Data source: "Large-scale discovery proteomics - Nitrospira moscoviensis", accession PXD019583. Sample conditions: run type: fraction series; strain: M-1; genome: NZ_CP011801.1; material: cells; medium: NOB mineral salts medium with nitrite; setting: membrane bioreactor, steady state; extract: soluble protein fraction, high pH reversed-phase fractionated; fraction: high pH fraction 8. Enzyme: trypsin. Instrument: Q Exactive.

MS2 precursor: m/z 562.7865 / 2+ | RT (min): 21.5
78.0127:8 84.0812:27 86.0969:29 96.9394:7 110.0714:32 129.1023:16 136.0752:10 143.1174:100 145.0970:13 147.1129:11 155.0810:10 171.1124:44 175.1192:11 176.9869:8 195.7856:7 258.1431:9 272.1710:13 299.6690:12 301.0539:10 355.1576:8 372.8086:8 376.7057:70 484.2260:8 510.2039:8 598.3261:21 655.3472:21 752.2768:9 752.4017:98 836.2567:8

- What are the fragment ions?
  - 86.0969: imm. L/I
- 143.1174: a2
- 155.0810: internal-PG
- 171.1124: b2
- 175.1192: y1
- 258.1431: b3
- 272.1710: y2
- 299.6690: y5 2+
- 355.1576: b4-H2O
- 376.7057: y7 2+
- 598.3261: y5
- 655.3472: y6
- 752.4017: y7

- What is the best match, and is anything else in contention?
  GLSDPGPTQPR
Confidence: 0.99